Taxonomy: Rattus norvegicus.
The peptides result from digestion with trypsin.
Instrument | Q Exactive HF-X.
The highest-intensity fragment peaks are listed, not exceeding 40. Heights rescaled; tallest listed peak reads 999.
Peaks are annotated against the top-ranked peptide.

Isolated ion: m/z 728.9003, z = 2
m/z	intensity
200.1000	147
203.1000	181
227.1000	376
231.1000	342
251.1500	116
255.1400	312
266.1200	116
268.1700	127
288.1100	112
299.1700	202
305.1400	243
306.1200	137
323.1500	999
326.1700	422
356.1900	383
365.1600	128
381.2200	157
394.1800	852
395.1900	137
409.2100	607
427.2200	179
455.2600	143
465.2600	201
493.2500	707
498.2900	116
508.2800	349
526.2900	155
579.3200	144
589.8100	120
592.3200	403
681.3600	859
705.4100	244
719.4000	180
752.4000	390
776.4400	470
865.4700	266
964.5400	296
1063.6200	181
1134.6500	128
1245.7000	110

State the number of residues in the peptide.
Length: 14 residues.

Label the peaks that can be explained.
mz,ion
227.1000,int(PE)
299.1700,int(QAV)
305.1400,b3-H2O
306.1200,b3-NH3
323.1500,b3
326.1700,int(PEV)
356.1900,y3
394.1800,b4
427.2200,int(PEVT)
455.2600,y4
493.2500,b5
526.2900,int(PEVTV)
592.3200,b6
681.3600,y6
705.4100,b7
752.4000,y7
776.4400,b8
865.4700,y8
964.5400,y9
1063.6200,y10
1134.6500,y11
1245.7000,y12-NH3

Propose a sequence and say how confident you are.
GHQAVVLAPEVTVH
Confidence: 0.99
Alternatives: none

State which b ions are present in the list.
b3, b4, b5, b6, b7 and b8.

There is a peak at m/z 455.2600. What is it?
That peak, m/z 455.2600, is y4: the last 4 residues (VTVH), charge 1+.